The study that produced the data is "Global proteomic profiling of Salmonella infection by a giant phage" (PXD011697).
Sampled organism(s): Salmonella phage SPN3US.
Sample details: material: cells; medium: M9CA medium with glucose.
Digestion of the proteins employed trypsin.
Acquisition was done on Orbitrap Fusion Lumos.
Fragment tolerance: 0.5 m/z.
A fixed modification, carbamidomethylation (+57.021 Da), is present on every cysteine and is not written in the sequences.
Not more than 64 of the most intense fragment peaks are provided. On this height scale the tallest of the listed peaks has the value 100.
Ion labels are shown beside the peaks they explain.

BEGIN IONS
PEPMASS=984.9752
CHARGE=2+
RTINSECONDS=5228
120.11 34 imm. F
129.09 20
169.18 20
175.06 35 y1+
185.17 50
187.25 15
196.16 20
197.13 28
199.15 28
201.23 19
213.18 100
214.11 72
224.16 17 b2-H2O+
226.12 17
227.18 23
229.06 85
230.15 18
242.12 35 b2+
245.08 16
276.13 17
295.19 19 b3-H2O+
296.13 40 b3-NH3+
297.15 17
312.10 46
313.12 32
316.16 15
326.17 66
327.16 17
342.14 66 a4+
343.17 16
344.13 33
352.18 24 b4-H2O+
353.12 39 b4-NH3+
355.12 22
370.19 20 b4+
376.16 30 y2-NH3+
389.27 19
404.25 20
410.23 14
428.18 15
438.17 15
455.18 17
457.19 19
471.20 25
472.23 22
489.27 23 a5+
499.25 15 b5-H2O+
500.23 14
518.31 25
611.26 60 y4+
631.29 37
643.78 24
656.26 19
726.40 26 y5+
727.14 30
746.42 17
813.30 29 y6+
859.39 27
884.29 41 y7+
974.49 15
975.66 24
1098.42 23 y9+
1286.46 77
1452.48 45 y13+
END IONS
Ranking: {"QIAGFPGAETIASDAFW[Dioxidation]R": "85%"}
Mods: dioxidation on W17
Elemental formula: C89H129N23O28
Share of listed intensity explained: 32%
Cleavages seen: 9 of 17
Observed mass: 1967.936 Da